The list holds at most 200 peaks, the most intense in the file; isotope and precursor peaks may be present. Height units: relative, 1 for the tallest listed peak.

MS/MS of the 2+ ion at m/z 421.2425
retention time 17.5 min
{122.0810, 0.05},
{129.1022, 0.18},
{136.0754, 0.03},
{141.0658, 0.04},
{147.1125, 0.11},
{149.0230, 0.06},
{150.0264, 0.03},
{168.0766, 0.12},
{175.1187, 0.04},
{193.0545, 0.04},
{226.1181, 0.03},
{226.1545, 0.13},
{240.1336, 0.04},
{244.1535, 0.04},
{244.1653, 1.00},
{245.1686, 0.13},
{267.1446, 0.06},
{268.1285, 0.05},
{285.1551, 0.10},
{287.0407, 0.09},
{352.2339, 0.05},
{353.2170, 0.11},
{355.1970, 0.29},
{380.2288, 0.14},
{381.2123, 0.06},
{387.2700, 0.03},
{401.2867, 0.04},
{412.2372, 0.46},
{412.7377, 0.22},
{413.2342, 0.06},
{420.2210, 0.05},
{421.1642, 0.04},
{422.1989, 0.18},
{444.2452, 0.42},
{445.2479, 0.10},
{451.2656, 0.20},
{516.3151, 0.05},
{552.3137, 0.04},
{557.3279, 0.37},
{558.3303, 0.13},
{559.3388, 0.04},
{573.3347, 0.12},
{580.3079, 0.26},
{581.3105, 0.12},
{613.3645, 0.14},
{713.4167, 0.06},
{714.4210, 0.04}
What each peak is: y1-H2O 129.1022, y1 147.1125, b2-H2O 168.0766, y2-H2O 226.1545, y2 244.1653, y2 M+1 245.1686, b3-H2O 267.1446, b3-NH3 268.1285, b3 285.1551, y3-H2O 355.1970, b4-H2O 380.2288, b4-NH3 381.2123, prec-H2O^2+ 412.2372, prec-H2O^2+ M+1 412.7377, y4 444.2452, y4 M+1 445.2479, b5-H2O 451.2656, y5 557.3279, y5 M+1 558.3303, y5 M+2 559.3388, b6-H2O 580.3079, b6-H2O M+1 581.3105, y7 713.4167, y7 M+1 714.4210
Rank 1: QGVIAEPK, very high
Modified residues: none; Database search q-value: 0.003; Source protein: Outer dynein arm-docking complex subunit 4 (SS50377_18182, V6LDJ5); Organism: Spironucleus salmonicida; Stretches of unproven order: G2-V3, A5-E6

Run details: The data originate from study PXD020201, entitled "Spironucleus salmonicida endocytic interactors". The analysed material came from Spironucleus salmonicida. Native anti-HA co-immunoprecipitation from wild-type and HA-CHC transgenic S. salmonicida trophozoites without cross-linking; SDS-PAGE, Instant blue staining, in-gel trypsin digestion; label-free LC-MS/MS on Orbitrap Fusion Lumos; Scaffold spectral-count filtering. The sample was digested using trypsin. Mass spectrometer used: Orbitrap Fusion Lumos.